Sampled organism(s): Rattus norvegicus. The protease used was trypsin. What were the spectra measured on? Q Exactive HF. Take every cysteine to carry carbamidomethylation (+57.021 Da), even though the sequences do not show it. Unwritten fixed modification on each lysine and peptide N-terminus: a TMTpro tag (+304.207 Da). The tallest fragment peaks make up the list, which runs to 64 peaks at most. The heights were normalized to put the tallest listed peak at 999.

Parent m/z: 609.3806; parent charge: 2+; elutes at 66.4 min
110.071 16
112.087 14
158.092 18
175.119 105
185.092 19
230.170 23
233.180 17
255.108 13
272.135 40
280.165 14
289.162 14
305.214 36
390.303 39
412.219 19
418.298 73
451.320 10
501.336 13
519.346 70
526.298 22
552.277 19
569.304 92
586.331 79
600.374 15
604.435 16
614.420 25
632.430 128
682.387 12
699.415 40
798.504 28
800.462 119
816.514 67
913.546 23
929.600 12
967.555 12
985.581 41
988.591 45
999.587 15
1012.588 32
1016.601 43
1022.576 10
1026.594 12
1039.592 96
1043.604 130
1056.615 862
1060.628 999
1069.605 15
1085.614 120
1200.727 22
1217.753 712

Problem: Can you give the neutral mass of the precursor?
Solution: The m/z less the proton mass (1.00728), all multiplied by 2, is 1216.747 Da.

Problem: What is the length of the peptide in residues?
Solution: It contains 8 residues.

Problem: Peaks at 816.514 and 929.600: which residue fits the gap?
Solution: Spacing 113.086 -> leucine or isoleucine (L/I), residue mass 113.084.

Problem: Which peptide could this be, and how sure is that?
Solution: ITLPSINR (confidence 99%)

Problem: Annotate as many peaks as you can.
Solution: precursor (1217.753), b3 (632.430), y7 (800.462), y1 (175.119), y5-NH3 (569.304), y5 (586.331), b1 (418.298), b2 (519.346), b5 (816.514), y6 (699.415), y2-NH3 (272.135), a1 (390.303), whole tag (305.214), b5-H2O (798.504), b3-H2O (614.420), PSIN internal (412.219), y1-NH3 (158.092), a3 (604.435), precursor-H2O^2 (600.374), y2 (289.162), imm. R-NH3 (112.087), b2-H2O (501.336), y6-NH3 (682.387), b6 (929.600)

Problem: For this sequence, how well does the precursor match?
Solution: Calc. m/z 609.3805, error +0.2 ppm.

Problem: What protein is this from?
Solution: DDHD domain containing 2 (Ddhd2, D3ZJ91), residues 288 to 295 (shared; other genes: 1).